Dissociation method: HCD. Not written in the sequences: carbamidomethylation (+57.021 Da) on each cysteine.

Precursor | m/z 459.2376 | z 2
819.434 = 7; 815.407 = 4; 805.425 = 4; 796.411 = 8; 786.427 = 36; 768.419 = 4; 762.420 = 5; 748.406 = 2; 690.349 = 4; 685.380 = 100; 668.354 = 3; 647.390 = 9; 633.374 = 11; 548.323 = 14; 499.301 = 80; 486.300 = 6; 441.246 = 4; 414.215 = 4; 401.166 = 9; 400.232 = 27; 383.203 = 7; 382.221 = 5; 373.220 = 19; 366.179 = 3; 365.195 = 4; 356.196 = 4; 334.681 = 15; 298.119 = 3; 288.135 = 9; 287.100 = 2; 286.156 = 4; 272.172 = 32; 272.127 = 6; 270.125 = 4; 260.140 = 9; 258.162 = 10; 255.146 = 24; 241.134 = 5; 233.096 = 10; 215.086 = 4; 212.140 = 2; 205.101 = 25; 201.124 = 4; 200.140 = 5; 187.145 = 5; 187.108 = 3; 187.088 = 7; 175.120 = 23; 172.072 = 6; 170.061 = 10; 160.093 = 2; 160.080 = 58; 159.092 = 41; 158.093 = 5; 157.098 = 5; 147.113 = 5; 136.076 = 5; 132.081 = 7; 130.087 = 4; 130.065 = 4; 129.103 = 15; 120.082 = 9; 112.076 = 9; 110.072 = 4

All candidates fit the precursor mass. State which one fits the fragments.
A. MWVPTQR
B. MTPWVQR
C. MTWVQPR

Final answer: C, MTWVQPR. Matched b and y ions by option: 2 for A, 4 for B and 7 for C.

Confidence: 99%
Ion assignments: y1-NH3 158.093, W immonium 159.092, W immonium isotope 160.093, y1 175.120, a2 205.101, b2-H2O 215.086, b2 233.096, y2-NH3 255.146, int WV-CO 258.162, int TW-CO 260.140, int TW-H2O 270.125, y2 272.172, int WV 286.156, int TW 288.135, y5-NH3 2+ 334.681, y3-H2O 382.221, y3-NH3 383.203, y3 400.232, b3-H2O 401.166, int WVQ 414.215, y4 499.301, y5-NH3 668.354, y5 685.380, y6-H2O 768.419, y6 786.427